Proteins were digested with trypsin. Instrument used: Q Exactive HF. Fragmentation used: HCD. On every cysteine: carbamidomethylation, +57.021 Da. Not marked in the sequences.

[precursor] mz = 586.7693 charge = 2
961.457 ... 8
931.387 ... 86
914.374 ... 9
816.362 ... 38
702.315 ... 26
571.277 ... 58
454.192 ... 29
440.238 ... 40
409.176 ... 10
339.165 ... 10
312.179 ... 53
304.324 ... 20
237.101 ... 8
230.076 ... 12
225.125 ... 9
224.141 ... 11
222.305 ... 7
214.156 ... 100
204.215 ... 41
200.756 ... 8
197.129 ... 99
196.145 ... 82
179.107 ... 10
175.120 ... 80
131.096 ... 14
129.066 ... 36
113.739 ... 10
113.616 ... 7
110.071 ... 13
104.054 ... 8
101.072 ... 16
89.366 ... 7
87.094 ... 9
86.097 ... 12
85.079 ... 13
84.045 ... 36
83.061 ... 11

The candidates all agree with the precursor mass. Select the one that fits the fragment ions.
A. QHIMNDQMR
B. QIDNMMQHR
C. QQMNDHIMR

B

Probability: 99%
Marked peaks:
175.120 → y_1
312.179 → y_2
440.238 → y_3
571.277 → y_4
702.315 → y_5
816.362 → y_6
931.387 → y_7
914.374 → y_7-NH3
224.141 → b_2-H2O
225.125 → b_2-NH3
339.165 → b_3-H2O
454.192 → b_4-NH3
101.072 → a_1
214.156 → a_2
230.076 → int. DN
84.045 → Imm-Q-NH3
86.097 → Imm-L/I
104.054 → Imm-M
110.071 → Imm-H